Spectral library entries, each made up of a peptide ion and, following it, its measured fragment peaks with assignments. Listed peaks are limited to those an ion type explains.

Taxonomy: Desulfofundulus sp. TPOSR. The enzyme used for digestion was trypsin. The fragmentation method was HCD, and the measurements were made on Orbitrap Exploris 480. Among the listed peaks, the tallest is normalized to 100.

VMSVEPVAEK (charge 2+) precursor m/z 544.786
102.056 3 imm E / 104.053 11 imm M /
129.103 22 y1-H2O / 130.087 12 y1-NH3 /
147.114 11 y1 / 159.114 7 internal SV-CO /
169.135 3 internal PV-CO / 187.108 6 internal SV /
197.130 4 internal PV / 203.122 74 a2 /
219.081 3 internal MS / 231.117 22 b2 /
268.168 4 internal PVA / 276.157 4 y2 /
300.141 7 b3-H2O / 316.153 3 internal SVE /
318.148 6 b3 / 347.194 12 y3 /
397.209 7 internal EPVA / 486.247 4 y9-H2O(2+) /
654.347 11 y6-H2O / 672.358 22 y6 /
771.430 14 y7 / 858.460 100 y8 /
971.497 5 y9-H2O / 989.499 16 y9
Confidence in the match: 0.99

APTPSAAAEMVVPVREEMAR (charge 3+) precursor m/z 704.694
104.053 4 imm M / 141.103 16 a2 /
169.098 29 b2 / 171.114 7 internal PT-CO /
175.120 8 y1 / 185.094 7 internal PS /
199.110 9 internal PT / 252.137 4 b3-H2O /
270.145 13 b3 / 543.789 3 y9(2+) /
614.980 28 y17(3+) / 698.690 4 parent-H2O(3+) /
723.367 11 y12(2+) / 758.888 19 y13(2+) /
794.404 21 y14(2+) / 829.923 19 y15(2+) /
864.439 4 y16-H2O(2+) / 873.441 31 y16(2+) /
921.969 100 y17(2+) / 972.494 34 y18(2+)
Confidence in the match: 0.99